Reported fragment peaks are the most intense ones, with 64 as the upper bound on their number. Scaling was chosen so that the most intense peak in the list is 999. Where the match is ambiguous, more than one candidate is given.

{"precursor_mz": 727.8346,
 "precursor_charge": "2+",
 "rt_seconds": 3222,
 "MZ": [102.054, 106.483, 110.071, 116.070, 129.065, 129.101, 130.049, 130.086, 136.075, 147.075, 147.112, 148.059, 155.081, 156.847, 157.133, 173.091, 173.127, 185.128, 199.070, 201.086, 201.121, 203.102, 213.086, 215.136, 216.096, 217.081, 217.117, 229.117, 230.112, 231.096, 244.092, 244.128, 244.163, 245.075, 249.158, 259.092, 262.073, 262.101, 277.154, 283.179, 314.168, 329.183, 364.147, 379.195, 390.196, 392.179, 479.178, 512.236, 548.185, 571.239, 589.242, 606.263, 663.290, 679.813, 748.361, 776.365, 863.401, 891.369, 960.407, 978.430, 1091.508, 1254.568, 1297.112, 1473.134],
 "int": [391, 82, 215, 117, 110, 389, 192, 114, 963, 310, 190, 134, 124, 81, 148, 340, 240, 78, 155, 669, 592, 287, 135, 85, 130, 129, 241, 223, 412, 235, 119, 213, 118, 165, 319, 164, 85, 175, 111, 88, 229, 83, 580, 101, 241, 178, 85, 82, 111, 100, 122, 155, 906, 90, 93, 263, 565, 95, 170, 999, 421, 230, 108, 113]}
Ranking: {"AEYIDSIGSENEK": 0.99}
Modifications: none
Molecular formula: C61H95N15O26
Share of listed intensity explained: 65%
Cleavages seen: 9 of 12
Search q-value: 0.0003
Source protein: DUF881 domain-containing protein (GXM18_27245, A0ABX6JFF3)
Taxon: Blautia producta
Precursor neutral mass: 1453.655 Da
Residues whose order the peaks leave open: A1-E2, S9-E10, N11-E12
Annotation: [(102.054, "E immonium"), (129.101, "y(1)-H2O"), (130.086, "y(1)-NH3"), (136.075, "Y immonium"), (147.112, "y(1)"), (173.091, "a(2)"), (173.127, "int SI-CO"), (199.070, "int SE-H2O"), (201.086, "b(2)"), (201.121, "int SI"), (216.096, "int EN-CO"), (217.081, "int SE"), (229.117, "int ID"), (244.092, "int EN"), (249.158, "int YI-CO"), (277.154, "int YI"), (364.147, "b(3)"), (390.196, "y(3)"), (392.179, "int YID"), (589.242, "y(5)-NH3"), (606.263, "y(5)"), (663.290, "y(6)"), (776.365, "y(7)"), (863.401, "y(8)"), (960.407, "y(9)-H2O"), (978.430, "y(9)"), (1091.508, "y(10)"), (1254.568, "y(11)")]

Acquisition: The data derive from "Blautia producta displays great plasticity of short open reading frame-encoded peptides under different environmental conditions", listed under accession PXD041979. The sample under study is from Blautia producta ATCC 27340 = DSM 2950. These conditions combined YCFA or BHI medium, different pH values and supplements (yeast extract, short-chain fatty acids or LPS). Full proteomes and low-molecular-weight fractions (after acidic or basic depletion of large proteins) were analysed by bottom-up proteomics, and two conditions were also analysed by top-down proteomics. The sample: strain: DSM 2950; genome: CP039126; material: cells; time: exponential phase; medium: YCFA; extract: low-molecular-weight fraction, basic depletion (ACN/TEAB). Enzyme used for proteolysis: trypsin. Fragmentation = HCD.